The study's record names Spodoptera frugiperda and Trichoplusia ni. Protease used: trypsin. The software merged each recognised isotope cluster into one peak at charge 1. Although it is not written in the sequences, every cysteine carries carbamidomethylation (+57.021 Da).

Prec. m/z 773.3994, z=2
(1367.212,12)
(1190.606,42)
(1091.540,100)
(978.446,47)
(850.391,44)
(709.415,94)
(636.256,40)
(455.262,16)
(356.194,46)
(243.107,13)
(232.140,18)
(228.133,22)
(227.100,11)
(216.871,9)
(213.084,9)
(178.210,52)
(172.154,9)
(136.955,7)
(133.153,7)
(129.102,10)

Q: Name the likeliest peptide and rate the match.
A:
1) LNQVLQTLSSDDGR (0.99)

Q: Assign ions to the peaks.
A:
ion	m/z
b2	228.13
y2	232.14
internal-NQ	243.11
b3	356.19
b4	455.26
y6	636.26
y8	850.39
y9	978.45
y10	1091.54
y11	1190.61

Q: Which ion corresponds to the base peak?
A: m/z 1091.540: y10, the last 10 residues (LQTLSSDDGR), charge 1+.

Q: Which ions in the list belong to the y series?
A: y2, y6, y8, y9, y10 and y11.

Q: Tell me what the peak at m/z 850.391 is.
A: m/z 850.391 is due to y8, that is, the last 8 residues (TLSSDDGR), charge 1+.

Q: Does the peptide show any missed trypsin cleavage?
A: None were missed.